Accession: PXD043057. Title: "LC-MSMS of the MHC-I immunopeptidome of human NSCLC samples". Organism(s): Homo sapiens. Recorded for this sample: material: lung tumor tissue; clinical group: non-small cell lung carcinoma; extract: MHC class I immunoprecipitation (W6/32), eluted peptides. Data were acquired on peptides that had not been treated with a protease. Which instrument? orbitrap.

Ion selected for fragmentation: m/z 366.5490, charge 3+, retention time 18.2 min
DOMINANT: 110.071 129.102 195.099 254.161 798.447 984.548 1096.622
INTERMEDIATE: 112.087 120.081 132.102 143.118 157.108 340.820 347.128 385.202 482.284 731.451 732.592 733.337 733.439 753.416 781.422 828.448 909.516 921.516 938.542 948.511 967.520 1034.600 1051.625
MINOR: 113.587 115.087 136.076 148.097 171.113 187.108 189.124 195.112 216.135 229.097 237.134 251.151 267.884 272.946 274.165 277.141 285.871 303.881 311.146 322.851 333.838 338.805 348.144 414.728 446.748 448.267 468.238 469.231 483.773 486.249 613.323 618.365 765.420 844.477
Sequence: RPHRFSKGL
Confidence: confident, 99%
Next best: none close
Mods: none
Formula: C49H80N18O11
Mass error: -0.2 ppm
Explained intensity: 30%
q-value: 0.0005
Protein match: Lysine-specific demethylase 2B (KDM2B, Q8NHM5)
Species: Homo sapiens
Measured neutral mass: 1096.625 Da
Order not shown by the fragments: R1-P2, H3-R4, F5-S6
Identified fragments: imm. H at 110.071 | imm. R-NH3 at 112.087 | imm. F at 120.081 | y1+ at 132.102 | y2-H2O+ at 171.113 | b3-H2O++ at 187.108 | y2+ at 189.124 | b2-NH3+ at 237.134 | b2+ at 254.161 | b4++ at 274.165 | b7-NH3++ at 446.748 | b8++ at 483.773 | int PHRFSK at 753.416 | b6+ at 781.422 | y7+ at 844.477 | b7+ at 909.516